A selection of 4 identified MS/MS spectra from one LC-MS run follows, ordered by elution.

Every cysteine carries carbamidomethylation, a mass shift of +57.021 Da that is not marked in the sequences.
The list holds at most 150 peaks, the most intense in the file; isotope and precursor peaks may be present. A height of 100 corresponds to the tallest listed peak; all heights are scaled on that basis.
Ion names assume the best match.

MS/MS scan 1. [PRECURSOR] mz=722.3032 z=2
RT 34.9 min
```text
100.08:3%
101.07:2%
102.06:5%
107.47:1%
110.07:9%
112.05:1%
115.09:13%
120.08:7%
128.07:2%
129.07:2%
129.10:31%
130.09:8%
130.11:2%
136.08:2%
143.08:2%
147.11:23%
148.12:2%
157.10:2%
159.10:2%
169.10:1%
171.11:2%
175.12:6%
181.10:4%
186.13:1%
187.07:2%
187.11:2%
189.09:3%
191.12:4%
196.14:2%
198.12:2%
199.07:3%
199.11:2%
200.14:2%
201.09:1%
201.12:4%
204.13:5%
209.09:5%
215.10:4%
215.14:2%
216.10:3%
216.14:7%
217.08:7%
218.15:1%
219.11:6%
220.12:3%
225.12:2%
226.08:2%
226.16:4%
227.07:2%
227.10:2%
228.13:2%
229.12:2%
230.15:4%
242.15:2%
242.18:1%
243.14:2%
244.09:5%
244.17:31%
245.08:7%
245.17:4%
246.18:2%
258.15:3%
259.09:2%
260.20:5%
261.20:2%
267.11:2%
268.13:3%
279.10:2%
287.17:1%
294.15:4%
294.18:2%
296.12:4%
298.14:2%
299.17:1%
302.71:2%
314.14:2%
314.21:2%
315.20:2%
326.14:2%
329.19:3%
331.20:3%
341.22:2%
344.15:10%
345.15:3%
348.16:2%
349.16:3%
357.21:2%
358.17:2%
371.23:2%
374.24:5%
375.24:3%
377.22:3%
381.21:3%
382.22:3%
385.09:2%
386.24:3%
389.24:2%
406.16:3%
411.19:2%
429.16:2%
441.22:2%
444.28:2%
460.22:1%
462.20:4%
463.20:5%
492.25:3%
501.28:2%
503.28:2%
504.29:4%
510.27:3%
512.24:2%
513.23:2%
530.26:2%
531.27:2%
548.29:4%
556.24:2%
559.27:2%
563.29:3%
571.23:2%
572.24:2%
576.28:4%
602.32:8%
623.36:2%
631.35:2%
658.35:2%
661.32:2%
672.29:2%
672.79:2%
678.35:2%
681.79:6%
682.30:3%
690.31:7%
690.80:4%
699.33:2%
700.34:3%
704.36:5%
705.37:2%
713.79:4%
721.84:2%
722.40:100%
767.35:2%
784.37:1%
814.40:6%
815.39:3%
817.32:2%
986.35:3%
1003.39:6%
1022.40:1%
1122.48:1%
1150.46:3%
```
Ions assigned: 147.11 -> y1 | 294.15 -> y2 | 441.22 -> y3 | 556.24 -> y4 | 209.09 -> b2 | 817.32 -> b7 | 1003.39 -> b9 | 1150.46 -> b10 | 129.10 -> y1-H2O | 130.09 -> y1-NH3 | 230.15 -> y2-CH4SO | 377.22 -> y3-CH4SO | 563.29 -> y5-CH4SO | 700.34 -> y6-CH4SO | 986.35 -> b9-NH3 | 181.10 -> a2 | 690.31 -> prec-CH4SO++ | 713.79 -> prec-NH3++ | 101.07 -> imm. Q | 102.06 -> imm. E | 110.07 -> imm. H | 120.08 -> imm. F | 130.11 -> y1-H2O iso1 | 148.12 -> y1 iso1 | 690.80 -> prec-CH4SO++ iso1
Sequences that fit: {"[Gln->pyro-Glu]-QPENNNHADFM[Oxidation]K": "90%"}
Bond coverage: 6 of 11
From protein: IgGFc-binding protein-like (CELE_T01D3.6, G5EDT4)
Neutral mass: 1442.592 Da
Stretches of unproven order: Q1-P2, E3-H7

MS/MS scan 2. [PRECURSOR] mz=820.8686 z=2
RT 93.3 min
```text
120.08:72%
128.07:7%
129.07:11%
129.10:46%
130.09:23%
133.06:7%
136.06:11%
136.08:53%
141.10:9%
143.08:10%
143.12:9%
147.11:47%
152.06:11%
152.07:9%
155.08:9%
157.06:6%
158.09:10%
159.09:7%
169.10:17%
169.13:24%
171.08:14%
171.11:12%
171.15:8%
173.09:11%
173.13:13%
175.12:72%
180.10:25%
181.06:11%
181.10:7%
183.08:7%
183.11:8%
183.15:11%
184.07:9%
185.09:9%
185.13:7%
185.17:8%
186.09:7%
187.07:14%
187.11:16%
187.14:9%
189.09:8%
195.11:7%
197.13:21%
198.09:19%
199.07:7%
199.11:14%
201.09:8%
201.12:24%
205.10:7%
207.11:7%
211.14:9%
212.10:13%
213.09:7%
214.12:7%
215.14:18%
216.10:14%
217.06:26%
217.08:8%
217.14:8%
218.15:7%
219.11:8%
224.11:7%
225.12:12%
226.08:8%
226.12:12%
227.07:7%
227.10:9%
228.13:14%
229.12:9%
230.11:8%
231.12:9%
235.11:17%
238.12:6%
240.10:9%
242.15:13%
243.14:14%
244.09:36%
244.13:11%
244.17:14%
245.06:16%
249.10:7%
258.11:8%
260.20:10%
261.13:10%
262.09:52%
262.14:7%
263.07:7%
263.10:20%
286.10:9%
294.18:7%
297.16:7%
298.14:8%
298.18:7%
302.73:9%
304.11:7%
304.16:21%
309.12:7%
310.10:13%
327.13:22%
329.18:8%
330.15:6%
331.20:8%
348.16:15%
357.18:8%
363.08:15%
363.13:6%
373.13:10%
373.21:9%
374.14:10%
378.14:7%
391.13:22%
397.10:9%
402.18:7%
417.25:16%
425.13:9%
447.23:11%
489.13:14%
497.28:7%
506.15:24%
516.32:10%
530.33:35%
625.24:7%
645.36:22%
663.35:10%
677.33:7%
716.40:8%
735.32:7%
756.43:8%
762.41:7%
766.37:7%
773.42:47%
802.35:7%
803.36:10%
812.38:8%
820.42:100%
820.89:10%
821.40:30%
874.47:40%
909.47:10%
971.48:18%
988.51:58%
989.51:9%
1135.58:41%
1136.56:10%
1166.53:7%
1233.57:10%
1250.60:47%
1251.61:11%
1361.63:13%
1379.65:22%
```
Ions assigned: 175.12 -> y1 | 304.16 -> y2 | 417.25 -> y3 | 530.33 -> y4 | 645.36 -> y5 | 716.40 -> y6 | 773.42 -> y7 | 874.47 -> y8 | 988.51 -> y9 | 1135.58 -> y10 | 1250.60 -> y11 | 1379.65 -> y12 | 262.09 -> b2 | 391.13 -> b3 | 506.15 -> b4 | 158.09 -> y1-NH3 | 971.48 -> y9-NH3 | 1233.57 -> y11-NH3 | 1361.63 -> y12-H2O | 198.09 -> b2-CH4SO | 245.06 -> b2-NH3 | 327.13 -> b3-CH4SO | 489.13 -> b4-NH3 | 363.13 -> a3 | 212.10 -> internal TGA-H2O | 230.11 -> internal TGA | 244.09 -> internal GAD | 357.18 -> internal GADL | 120.08 -> imm. F | 989.51 -> y9 iso1 | 1251.61 -> y11 iso1
Sequences that fit: {"M[Oxidation]NEDFNTGADLIER": "99%"}
Bond coverage: 12 of 13
From protein: Nulp1-pending protein (CELE_K07A12.1, P90919)
Neutral mass: 1639.723 Da
Stretches of unproven order: M1-N2

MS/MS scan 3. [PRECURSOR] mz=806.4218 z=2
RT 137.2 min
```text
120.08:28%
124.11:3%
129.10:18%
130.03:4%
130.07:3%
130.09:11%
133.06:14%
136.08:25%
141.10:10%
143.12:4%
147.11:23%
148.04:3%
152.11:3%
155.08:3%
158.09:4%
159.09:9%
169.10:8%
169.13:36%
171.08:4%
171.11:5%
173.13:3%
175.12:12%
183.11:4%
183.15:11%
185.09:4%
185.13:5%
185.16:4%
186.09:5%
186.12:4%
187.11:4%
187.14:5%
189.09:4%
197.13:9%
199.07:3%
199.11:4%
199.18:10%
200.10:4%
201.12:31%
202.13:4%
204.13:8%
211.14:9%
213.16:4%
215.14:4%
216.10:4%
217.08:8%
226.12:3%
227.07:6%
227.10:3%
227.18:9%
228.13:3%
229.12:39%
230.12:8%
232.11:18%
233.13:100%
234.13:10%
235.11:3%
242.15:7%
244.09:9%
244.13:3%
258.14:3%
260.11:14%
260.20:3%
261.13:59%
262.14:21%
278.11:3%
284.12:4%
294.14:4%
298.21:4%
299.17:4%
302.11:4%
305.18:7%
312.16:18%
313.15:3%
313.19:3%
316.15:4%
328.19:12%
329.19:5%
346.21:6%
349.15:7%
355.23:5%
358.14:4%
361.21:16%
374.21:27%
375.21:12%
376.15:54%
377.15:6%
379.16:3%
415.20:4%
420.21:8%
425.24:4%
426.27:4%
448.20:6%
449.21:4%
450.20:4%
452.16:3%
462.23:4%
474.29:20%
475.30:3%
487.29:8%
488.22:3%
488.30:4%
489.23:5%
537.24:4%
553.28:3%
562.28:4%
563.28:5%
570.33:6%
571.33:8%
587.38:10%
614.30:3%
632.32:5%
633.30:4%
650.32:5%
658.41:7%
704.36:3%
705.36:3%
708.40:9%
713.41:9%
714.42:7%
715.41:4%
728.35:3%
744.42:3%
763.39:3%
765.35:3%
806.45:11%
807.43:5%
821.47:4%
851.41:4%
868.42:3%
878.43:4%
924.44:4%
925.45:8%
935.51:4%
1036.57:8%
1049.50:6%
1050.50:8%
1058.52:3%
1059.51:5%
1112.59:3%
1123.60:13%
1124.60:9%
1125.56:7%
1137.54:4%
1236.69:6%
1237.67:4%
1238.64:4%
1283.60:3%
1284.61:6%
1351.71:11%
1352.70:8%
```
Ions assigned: 147.11 -> y1 | 262.14 -> y2 | 361.21 -> y3 | 474.29 -> y4 | 587.38 -> y5 | 658.41 -> y6 | 821.47 -> y7 | 935.51 -> y8 | 1036.57 -> y9 | 1123.60 -> y10 | 1236.69 -> y11 | 1351.71 -> y12 | 261.13 -> b2 | 376.15 -> b3 | 489.23 -> b4 | 129.10 -> y1-H2O | 130.09 -> y1-NH3 | 244.13 -> y2-H2O | 197.13 -> b2-CH4SO | 312.16 -> b3-CH4SO | 358.14 -> b3-H2O | 425.24 -> b4-CH4SO | 233.13 -> a2 | 298.21 -> internal ALL | 316.15 -> internal DLS | 328.19 -> internal LVD | 349.15 -> internal NYA | 379.16 -> internal TNY | 450.20 -> internal TNYA | 462.23 -> internal NYAL | 136.08 -> imm. Y | 234.13 -> a2 iso1 | 329.19 -> internal LVD iso1 | 377.15 -> b3 iso1 | 475.30 -> y4 iso1 | 1124.60 -> y10 iso1 | 1352.70 -> y12 iso1
Sequences that fit: {"M[Oxidation]IDLSTNYALLVDK": "99%"}
Bond coverage: 12 of 13
From protein: GST_C_6 domain-containing protein (C25H3.7, Q8MQC1)
Neutral mass: 1610.829 Da
Stretches of unproven order: M1-I2

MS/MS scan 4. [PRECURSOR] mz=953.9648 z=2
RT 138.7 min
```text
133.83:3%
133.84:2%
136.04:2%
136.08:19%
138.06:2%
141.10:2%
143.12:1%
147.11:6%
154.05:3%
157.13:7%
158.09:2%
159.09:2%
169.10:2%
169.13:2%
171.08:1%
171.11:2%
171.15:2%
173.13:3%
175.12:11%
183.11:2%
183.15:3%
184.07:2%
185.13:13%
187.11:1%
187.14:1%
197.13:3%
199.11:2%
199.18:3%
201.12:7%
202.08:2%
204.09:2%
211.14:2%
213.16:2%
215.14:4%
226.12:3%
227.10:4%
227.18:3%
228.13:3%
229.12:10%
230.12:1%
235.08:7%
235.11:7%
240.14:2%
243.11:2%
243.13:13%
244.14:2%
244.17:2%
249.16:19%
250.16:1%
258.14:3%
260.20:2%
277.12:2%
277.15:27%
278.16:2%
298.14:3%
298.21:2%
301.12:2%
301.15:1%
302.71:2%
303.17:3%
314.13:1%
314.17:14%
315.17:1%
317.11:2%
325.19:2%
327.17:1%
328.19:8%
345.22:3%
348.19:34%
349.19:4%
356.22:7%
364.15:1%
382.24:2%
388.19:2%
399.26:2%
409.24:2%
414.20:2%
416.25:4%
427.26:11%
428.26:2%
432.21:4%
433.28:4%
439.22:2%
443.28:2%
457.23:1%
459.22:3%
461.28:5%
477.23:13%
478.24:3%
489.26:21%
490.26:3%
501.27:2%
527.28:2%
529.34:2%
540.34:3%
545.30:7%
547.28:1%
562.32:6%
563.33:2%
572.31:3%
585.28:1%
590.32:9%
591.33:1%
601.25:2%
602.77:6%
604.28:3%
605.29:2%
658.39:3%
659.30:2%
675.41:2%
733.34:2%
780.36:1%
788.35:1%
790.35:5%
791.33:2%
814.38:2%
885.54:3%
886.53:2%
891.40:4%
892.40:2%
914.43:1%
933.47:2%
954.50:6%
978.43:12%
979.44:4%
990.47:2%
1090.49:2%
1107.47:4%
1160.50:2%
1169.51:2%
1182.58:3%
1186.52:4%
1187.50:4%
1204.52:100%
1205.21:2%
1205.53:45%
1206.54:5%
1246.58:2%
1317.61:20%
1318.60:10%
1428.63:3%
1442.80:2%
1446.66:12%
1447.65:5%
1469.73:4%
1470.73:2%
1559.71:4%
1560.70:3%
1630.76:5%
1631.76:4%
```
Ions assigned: 175.12 -> y1 | 489.26 -> y3 | 604.28 -> y4 | 733.34 -> y5 | 790.35 -> y6 | 891.40 -> y7 | 978.43 -> y8 | 1107.47 -> y9 | 1204.52 -> y10 | 602.77 -> y10++ | 1317.61 -> y11 | 659.30 -> y11++ | 1446.66 -> y12 | 780.36 -> y13++ | 1630.76 -> y14 | 277.15 -> b2 | 348.19 -> b3 | 461.28 -> b4 | 590.32 -> b5 | 158.09 -> y1-NH3 | 1186.52 -> y10-H2O | 1187.50 -> y10-NH3 | 1428.63 -> y12-H2O | 572.31 -> b5-H2O | 249.16 -> a2 | 433.28 -> a4 | 562.32 -> a5 | 157.13 -> internal AL-CO | 183.15 -> internal LP-CO | 185.13 -> internal AL | 199.11 -> internal PE-CO | 211.14 -> internal LP | 215.14 -> internal LE-CO | 227.10 -> internal PE | 243.13 -> internal LE | 314.13 -> internal PES | 314.17 -> internal ALE | 356.22 -> internal LEL | 427.26 -> internal ALEL | 477.23 -> internal YALE | 601.25 -> internal PESTGE | 136.08 -> imm. Y | 159.09 -> imm. W | 244.14 -> internal LE iso1 | 250.16 -> a2 iso1 | 278.16 -> b2 iso1 | 315.17 -> internal ALE iso1 | 349.19 -> b3 iso1 | 428.26 -> internal ALEL iso1 | 478.24 -> internal YALE iso1 | 490.26 -> y3 iso1 | 563.33 -> a5 iso1 | 605.29 -> y4 iso1 | 892.40 -> y7 iso1 | 979.44 -> y8 iso1 | 1205.53 -> y10 iso1 | 1206.54 -> y10 iso2 | 1318.60 -> y11 iso1 | 1631.76 -> y14 iso1
Sequences that fit: {"LYALELPESTGEDQWR": "99%"}
Bond coverage: 13 of 15
From protein: Ubiquitin carboxyl-terminal hydrolase cyk-3 (cyk-3, Q8WT44)
Neutral mass: 1905.915 Da
Stretches of unproven order: L1-Y2, Q14-W15

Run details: The study covers Caenorhabditis elegans and Homo sapiens. The protein sample was treated with trypsin for digestion. Instrument = Q Exactive HF; fragmentation = HCD.